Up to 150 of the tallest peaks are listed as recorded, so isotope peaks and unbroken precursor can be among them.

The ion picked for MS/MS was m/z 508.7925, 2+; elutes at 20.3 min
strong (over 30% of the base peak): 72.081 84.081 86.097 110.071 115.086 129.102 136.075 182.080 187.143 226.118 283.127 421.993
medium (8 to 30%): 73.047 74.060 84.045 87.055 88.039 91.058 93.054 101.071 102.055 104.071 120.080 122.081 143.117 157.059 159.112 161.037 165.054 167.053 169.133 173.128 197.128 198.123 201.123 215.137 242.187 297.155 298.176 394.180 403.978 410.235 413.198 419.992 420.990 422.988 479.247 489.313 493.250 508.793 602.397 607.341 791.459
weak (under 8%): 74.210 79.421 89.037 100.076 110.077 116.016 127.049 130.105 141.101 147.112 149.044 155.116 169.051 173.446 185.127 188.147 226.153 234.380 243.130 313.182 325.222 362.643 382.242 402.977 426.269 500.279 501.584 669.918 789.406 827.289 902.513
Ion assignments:
- y1 +Y, 182.080
- y2 +T, 283.127
- y4 +PV, 479.247
- y5 +K, 607.341
- y7 +AI, 791.459
- b2 +PQ, 226.118
- b3 +A, 297.155
- b4 +I, 410.235
- a2, 198.123
- a4, 382.242
- precursor-NH3++, 500.279
- precursor++, 508.793
- internal PVT, 298.176
- internal QAI, 313.182
- internal KPV, 325.222
- internal KPVT, 426.269
- imm(V), 72.081
- imm(T), 74.060
- imm(Q-NH3), 84.045
- imm(K-NH3), 84.081
- imm(L/I), 86.097
- imm(Q), 101.071
- imm(Y), 136.075
Peptide candidates:
* PQAIKPVTY 99%
Chemical formula: C48H77N11O13
Error: +0.2 ppm
Matched intensity: 44%
Bond coverage: 6 of 8
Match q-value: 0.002
Taxon: Homo sapiens
Precursor neutral mass: 1015.570 Da
Residues the ladder does not order: P1-Q2, P6-V7

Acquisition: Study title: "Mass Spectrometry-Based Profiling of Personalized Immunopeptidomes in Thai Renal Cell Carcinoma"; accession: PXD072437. This sample is of Homo sapiens origin. The workflow contained no protease digestion step. Data were collected on Q Exactive HF.